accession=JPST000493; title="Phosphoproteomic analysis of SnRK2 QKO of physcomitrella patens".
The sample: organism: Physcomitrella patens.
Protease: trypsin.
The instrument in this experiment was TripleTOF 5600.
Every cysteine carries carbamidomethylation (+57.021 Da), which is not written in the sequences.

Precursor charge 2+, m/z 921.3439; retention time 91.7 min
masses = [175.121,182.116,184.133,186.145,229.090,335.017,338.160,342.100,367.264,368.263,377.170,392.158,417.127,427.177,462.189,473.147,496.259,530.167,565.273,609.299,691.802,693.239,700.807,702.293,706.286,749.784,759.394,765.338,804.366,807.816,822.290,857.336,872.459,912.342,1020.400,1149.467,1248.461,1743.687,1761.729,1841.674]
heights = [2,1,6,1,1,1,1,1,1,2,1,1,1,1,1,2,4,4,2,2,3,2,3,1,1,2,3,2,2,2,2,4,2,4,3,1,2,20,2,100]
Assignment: (+42.01)-ADDEGYEYGHS(+79.97)PSHR
Estimated confidence: 0.99
Formula: C74H101N22O32P
Error: +2.3 ppm
Matched intensity: 69%
Bond coverage: 8 of 14
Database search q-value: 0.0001
Order not shown by the fragments: A1-D3, G9-S11, P12-H14
Annotated peaks: 1841.674 [p] | 496.259 [y(4)] | 530.167 [b(5)] | 857.336 [y(7)] | 912.342 [p-H2O++] | 700.807 [y(12)-H3PO4++] | 1020.400 [y(8)] | 175.121 [y(1)] | 749.784 [y(12)++] | 1248.461 [b(11)-H3PO4] | 565.273 [y(5)-H3PO4] | 473.147 [b(4)] | 693.239 [b(6)] | 822.290 [b(7)] | 1149.467 [y(9)]